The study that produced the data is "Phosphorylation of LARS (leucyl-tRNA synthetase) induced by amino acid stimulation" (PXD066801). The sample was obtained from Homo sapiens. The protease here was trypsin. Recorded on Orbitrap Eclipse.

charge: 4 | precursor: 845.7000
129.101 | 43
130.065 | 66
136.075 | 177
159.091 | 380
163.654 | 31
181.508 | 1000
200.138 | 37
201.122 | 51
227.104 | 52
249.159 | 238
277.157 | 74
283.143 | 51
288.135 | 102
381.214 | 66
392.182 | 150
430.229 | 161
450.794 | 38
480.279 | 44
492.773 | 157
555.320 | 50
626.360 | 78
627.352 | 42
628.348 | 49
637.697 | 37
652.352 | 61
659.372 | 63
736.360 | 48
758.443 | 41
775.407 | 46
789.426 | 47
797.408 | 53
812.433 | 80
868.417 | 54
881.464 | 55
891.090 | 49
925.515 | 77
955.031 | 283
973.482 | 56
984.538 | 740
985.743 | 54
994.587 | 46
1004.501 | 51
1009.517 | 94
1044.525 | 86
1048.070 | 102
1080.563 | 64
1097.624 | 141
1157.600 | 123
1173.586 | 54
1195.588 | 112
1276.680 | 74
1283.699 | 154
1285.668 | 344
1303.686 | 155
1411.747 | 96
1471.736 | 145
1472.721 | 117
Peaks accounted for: y4 430.229 | y6 +TK 659.372 | y7 +V 758.443 | y9 +PE 984.538 | y9 2+ 492.773 | y10 +L 1097.624 | y11 +W 1283.699 | y12 +Q 1411.747 | y17 2+ 955.031 | y18 2+ +W 1048.070 | b2 +LY 277.157 | b3 +D 392.182 | b8 973.482 | b9 +A 1044.525 | b10 +L 1157.600 | b11 +Q 1285.668 | b12 +W 1471.736 | b12 2+ 736.360 | y1-H2O 129.101 | a2 249.159 | int SL 201.122 | int PE 227.104 | Y immonium 136.075 | W immonium 159.091
Rank 1: LYDLVMTHALQWPSLTVQWLPEVTKPEGK
Estimated confidence: secure
PTMs: none | Chemical formula: C158H243N37O43S | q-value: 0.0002 | From protein: Histone-binding protein RBBP7 (RBBP7, Q16576) | Location: 30-58 | Taxon: Homo sapiens | Neutral mass: 3378.771 Da | Order not fixed by the main ion series: L1-Y2, L4-H8, P13-V17, P21-E22, T24-K25, P26-K29